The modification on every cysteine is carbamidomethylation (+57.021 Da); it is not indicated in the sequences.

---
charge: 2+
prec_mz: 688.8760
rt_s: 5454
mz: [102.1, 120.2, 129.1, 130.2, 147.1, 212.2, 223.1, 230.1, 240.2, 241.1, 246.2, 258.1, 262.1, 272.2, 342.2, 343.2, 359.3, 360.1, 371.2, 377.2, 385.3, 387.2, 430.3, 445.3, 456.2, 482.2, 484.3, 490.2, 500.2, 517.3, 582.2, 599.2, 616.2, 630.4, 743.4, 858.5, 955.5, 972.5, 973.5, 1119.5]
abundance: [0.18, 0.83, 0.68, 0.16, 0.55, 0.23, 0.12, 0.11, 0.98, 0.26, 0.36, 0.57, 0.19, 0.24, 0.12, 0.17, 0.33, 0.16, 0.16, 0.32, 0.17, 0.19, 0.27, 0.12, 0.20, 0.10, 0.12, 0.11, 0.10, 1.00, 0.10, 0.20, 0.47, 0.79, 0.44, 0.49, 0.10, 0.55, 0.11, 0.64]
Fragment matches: 147.1 (y(1)+), 246.2 (y(2)+), 359.3 (y(3)+), 430.3 (y(4)+), 517.3 (y(5)+), 630.4 (y(6)+), 743.4 (y(7)+), 858.5 (y(8)+), 972.5 (y(9)+), 1119.5 (y(10)+), 258.1 (b(2)+), 129.1 (y(1)-H2O+), 342.2 (y(3)-NH3+), 500.2 (y(5)-NH3+), 955.5 (y(9)-NH3+), 240.2 (b(2)-H2O+), 387.2 (b(3)-H2O+), 616.2 (b(5)-H2O+), 102.1 (a(1)+), 230.1 (a(2)+), 377.2 (a(3)+), 120.2 (imm. F), 973.5 (y(9)+ 13C)
Assignment: EQFNDLISALVK - 99%
Elemental formula: C62H101N15O20; Error: +2.0 ppm; Explained intensity: 78%; Cleavages seen: 10 of 11; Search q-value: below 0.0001; Precursor neutral mass: 1375.737 Da; Stretches of unproven order: E1-Q2

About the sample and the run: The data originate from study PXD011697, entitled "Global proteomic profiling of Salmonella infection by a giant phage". The sample was taken from Salmonella phage SPN3US. Digested with trypsin. Mass spectrometer: Orbitrap Fusion Lumos. MS2 resolution: low (0.5 m/z tolerance).